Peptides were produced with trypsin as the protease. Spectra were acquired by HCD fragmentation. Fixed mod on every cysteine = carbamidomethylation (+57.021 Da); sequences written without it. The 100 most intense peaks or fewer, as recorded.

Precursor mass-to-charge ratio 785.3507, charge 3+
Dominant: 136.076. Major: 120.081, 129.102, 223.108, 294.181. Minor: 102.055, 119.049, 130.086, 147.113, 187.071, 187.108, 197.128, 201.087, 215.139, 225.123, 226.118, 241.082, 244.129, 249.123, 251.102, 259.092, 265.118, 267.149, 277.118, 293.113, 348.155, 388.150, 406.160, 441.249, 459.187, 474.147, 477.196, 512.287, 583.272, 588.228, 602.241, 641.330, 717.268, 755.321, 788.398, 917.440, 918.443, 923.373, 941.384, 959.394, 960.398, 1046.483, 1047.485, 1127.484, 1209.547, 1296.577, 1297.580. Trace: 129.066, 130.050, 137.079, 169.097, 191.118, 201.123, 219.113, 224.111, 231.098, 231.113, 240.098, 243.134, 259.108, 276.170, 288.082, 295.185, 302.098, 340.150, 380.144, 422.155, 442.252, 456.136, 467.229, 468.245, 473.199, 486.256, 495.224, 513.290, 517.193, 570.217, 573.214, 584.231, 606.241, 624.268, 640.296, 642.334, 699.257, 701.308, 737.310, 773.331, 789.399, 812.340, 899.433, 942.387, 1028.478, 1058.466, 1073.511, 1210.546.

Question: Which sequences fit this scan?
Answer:
1. ELDKN[+0.9840]GDGEVSYEEFEAFFK	98%

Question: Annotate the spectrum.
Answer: 102.06 is a1+; 120.08 is imm(F); 129.10 is y1-H2O+; 130.09 is y1-NH3+; 136.08 is imm(Y); 137.08 is imm(Y) isotope; 147.11 is y1+; 169.10 is internal VS-H2O; 187.07 is internal GE; 187.11 is internal VS; 191.12 is internal AF-CO; 201.09 is internal EA; 215.14 is a2+; 219.11 is internal AF; 223.11 is internal SY-CO; 224.11 is internal SY-CO isotope; 225.12 is b2-H2O+; 231.10 is internal EE-CO; 241.08 is internal EE-H2O; 243.13 is b2+; 244.13 is internal DK; 249.12 is internal EF-CO; 251.10 is internal SY; 259.09 is internal EE; 259.11 is internal EF-H2O; 265.12 is internal YE-CO; 276.17 is y2-H2O+; 277.12 is internal EF; 288.08 is internal N[+0.9840]GD; 293.11 is internal YE; 294.18 is y2+; 295.19 is y2+ isotope; 302.10 is internal DGE; 340.15 is b3-H2O+; 348.16 is internal FEA; 380.14 is internal SYE; 388.15 is internal EEF-H2O; 406.16 is internal EEF; 422.16 is internal YEE; 441.25 is y3+; 442.25 is y3+ isotope; 468.25 is b4-H2O+; 477.20 is internal EFEA; 486.26 is b4+; 495.22 is internal FEAF; 512.29 is y4+; 513.29 is y4+ isotope; 583.27 is b5-H2O+; 640.30 is b6-H2O+; 641.33 is y5+; 642.33 is y5+ isotope; 755.32 is b7-H2O+; 773.33 is b7+; 788.40 is y6+; 789.40 is y6+ isotope; 812.34 is b8-H2O+; 899.43 is y7-H2O+; 917.44 is y7+; 918.44 is y7+ isotope; 941.38 is b9-H2O+; 942.39 is b9-H2O+ isotope; 959.39 is b9+; 960.40 is b9+ isotope; 1028.48 is y8-H2O+; 1046.48 is y8+; 1047.49 is y8+ isotope; 1058.47 is b10+; 1127.48 is b11-H2O+; 1209.55 is y9+; 1210.55 is y9+ isotope; 1296.58 is y10+; 1297.58 is y10+ isotope

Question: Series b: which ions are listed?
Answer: b2, b4, b7, b9 and b10.

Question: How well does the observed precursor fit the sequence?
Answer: Referenced to the computed m/z of 785.3497, the error is +1.2 ppm.

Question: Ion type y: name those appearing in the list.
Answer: y1, y2, y3, y4, y5, y6, y7, y8, y9 and y10.